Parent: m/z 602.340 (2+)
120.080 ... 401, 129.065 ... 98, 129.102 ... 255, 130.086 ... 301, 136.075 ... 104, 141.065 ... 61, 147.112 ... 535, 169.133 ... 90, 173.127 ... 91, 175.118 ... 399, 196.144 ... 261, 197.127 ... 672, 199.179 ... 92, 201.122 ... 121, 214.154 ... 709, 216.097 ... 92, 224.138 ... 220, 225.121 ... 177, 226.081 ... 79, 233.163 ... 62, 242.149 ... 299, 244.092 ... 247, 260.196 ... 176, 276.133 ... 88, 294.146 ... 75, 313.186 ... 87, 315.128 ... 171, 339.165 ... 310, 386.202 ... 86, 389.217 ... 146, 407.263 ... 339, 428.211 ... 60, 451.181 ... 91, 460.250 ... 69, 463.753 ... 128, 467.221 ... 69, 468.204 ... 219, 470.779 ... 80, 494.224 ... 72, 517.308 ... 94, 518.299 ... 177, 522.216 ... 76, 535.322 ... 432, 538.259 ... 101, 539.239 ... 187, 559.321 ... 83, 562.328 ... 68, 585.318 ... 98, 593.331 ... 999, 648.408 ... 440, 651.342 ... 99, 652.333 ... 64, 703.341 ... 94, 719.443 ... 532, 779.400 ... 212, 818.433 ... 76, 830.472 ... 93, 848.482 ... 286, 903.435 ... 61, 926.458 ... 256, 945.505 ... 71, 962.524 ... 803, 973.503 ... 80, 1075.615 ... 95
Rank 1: QLNEAIQFIK
Conf.: 99%
Lower-ranked matches: none
Modified residues: none; Elemental formula: C55H90N14O16; Calculated monoisotopic mass: 1202.6659 Da; Bonds covered: 9 of 9; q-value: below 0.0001; Protein match: Uncharacterized protein (C36B1.11, Q93345); Protein positions: 147-156; Organism: Caenorhabditis elegans; Stretches of unproven order: none
Interpreted peaks:
y1 147.112
y2 260.196
y3 407.263
y4 535.322
y5 648.408
y6 719.443
y7 848.482
y8 962.524
y9 1075.615
b2 242.149
y1-H2O 129.102
y1-NH3 130.086
y4-H2O 517.308
y4-NH3 518.299
y7-H2O 830.472
y8-NH3 945.505
b2-H2O 224.138
b2-NH3 225.121
b3-NH3 339.165
b4-H2O 467.221
b4-NH3 468.204
b5-H2O 538.259
b5-NH3 539.239
b6-H2O 651.342
b6-NH3 652.333
b7-H2O 779.400
a2 214.154
precursor-H2O++ 593.331
internal NE-CO 216.097
internal NE-H2O 226.081
internal NE 244.092
internal QF 276.133
internal AIQ 313.186
internal NEA 315.128
internal IQF 389.217
internal LNEA 428.211
internal AIQF 460.250
imm F 120.080

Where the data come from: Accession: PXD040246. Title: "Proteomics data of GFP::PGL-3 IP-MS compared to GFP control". The sample is from Caenorhabditis elegans. Sample conditions: material: embryos; treatment: heat stress (26 °C); extract: GFP-Trap immunoprecipitation. Cleavage enzyme: trypsin. Instrument and fragmentation method: Orbitrap Exploris 480, HCD.